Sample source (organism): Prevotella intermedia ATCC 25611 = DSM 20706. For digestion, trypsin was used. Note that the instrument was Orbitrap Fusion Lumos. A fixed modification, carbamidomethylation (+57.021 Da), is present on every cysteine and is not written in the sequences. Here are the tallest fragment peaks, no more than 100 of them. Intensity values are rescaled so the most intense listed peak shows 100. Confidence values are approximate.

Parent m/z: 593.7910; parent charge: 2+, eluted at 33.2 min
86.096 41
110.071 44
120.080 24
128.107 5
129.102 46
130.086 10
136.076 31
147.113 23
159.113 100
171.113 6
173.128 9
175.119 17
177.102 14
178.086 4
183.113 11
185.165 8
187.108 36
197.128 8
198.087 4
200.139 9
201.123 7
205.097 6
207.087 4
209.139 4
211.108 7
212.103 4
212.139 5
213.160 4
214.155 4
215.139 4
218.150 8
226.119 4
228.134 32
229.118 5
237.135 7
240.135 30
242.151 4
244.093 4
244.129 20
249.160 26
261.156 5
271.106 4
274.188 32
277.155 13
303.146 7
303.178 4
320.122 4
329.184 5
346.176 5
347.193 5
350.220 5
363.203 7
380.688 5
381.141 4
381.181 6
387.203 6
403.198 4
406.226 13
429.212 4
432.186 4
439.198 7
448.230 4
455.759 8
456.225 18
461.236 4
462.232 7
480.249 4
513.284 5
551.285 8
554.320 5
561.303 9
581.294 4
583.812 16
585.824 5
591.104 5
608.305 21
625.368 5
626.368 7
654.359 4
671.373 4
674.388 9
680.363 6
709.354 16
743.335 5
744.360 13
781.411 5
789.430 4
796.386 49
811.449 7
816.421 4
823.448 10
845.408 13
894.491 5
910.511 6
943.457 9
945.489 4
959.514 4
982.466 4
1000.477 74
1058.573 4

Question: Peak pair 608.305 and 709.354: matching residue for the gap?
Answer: The difference is 101.049, which corresponds to threonine (T), residue mass 101.048.

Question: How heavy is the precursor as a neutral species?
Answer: It is 1185.567 Da, since (m/z − 1.00728) × 2 gives that value.

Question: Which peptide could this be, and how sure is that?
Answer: SVGFSTGGFEAK, 0.99

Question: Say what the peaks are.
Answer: 120.08 imm(F), 129.10 y1-18, 130.09 y1-17, 147.11 y1, 159.11 a2, 187.11 b2, 200.14 y2-18, 201.12 y2-17, 218.15 y2, 226.12 b3-18, 244.13 b3, 329.18 y3-18, 346.18 y7-18^2+, 347.19 y3, 551.29 y5, 608.31 y6, 709.35 y7, 796.39 y8, 943.46 y9, 982.47 y10-18, 1000.48 y10

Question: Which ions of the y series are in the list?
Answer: y1, y2, y3, y5, y6, y7, y8, y9 and y10.

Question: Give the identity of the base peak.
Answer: The identity of the m/z 159.113 peak is a2: the first 2 residues (SV), charge 1+, minus CO.